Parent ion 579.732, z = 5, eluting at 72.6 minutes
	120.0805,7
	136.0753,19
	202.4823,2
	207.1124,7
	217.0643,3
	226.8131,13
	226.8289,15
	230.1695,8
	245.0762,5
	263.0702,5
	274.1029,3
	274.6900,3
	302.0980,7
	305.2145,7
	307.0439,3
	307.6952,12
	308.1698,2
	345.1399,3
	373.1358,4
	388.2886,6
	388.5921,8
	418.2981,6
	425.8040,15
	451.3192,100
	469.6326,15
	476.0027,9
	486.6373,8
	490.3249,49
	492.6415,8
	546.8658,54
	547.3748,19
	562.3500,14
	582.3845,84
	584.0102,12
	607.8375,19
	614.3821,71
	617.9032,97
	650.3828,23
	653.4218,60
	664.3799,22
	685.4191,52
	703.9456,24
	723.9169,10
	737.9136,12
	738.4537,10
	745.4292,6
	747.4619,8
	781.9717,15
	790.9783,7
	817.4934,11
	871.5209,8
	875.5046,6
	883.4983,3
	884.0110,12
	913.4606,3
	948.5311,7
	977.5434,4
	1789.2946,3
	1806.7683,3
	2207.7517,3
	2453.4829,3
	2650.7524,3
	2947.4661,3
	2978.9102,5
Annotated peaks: 451.3192 [y1 +K[+304.2071]], 614.3821 [y2 +Y], 307.6952 [y2(2+)], 685.4191 [y3 +A], 871.5209 [y5 +SV], 418.2981 [b1 +[+304.2071]-L], 425.8040 [b2(2+) +K[+304.2071]], 490.3249 [b3(2+) +E], 546.8658 [b4(2+) +L], 582.3845 [b5(2+) +A], 617.9032 [b6(2+) +A], 653.4218 [b7(2+) +A], 703.9456 [b8(2+) +T], 747.4619 [b9(2+) +S], 790.9783 [b10(2+) +S], 884.0110 [b12(2+) +AD], 948.5311 [b13(2+) +E], 738.4537 [b9-H2O(2+)], 781.9717 [b10-H2O(2+)], 817.4934 [b11-H2O(2+)], 875.5046 [b12-NH3(2+)], 245.0762 [int(DE)], 274.1029 [int(SAD)], 302.0980 [int(DEG)], 345.1399 [int(EGAS)], 373.1358 [int(ADEG)], 562.3500 [int(K[+304.2071]E)], 136.0753 [imm(Y)], 305.2145 [tag ion]
Best candidate: [+304.2071]-LK[+304.2071]ELAAATSSADEGASVAYK[+304.2071]
Conf.: 99%
Modifications: a TMTpro tag on the N-terminus, a TMTpro tag on K2 and a TMTpro tag on K20; Chemical formula: C109[13C]21H215N25[15N]6O41; Theoretical neutral mass: 2893.6218 Da; Explained intensity: 73%; Bonds covered: 16 of 19; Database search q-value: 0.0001; Precursor neutral mass: 2893.624 Da

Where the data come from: Cleavage enzyme: trypsin. Which instrument? Orbitrap Fusion Lumos.